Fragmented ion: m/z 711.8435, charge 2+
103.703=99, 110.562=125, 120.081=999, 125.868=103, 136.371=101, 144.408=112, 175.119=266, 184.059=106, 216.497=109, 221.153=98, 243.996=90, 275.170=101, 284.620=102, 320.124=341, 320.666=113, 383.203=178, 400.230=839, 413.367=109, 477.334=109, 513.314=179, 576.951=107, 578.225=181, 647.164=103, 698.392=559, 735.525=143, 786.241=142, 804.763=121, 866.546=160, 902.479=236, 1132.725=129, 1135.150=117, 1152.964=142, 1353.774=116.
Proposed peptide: [Gln->pyro-Glu]-QFFDGFGQIPQR (99%)
Modified residues: cyclisation to pyroglutamate on the N-terminus
Chemical formula: C67H91N17O18
Monoisotopic mass: 1421.6728 Da
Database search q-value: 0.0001
Taxon: Sparus aurata
Precursor neutral mass: 1421.672 Da
Residues the ladder does not order: Q1-D4, G7-Q8, P10-Q11
Labelled peaks:
120.081: Imm-F
175.119: y1
320.124: internal-FDG
383.203: y3-NH3
400.230: y3
513.314: y4
578.225: b5
698.392: y6
902.479: y8

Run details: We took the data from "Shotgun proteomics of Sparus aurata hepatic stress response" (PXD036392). The material is from Sparus aurata. Sample details: material: liver; trial: net handling; time: 45 days. Peptides were generated by digestion with trypsin. Spectra were acquired on Q Exactive.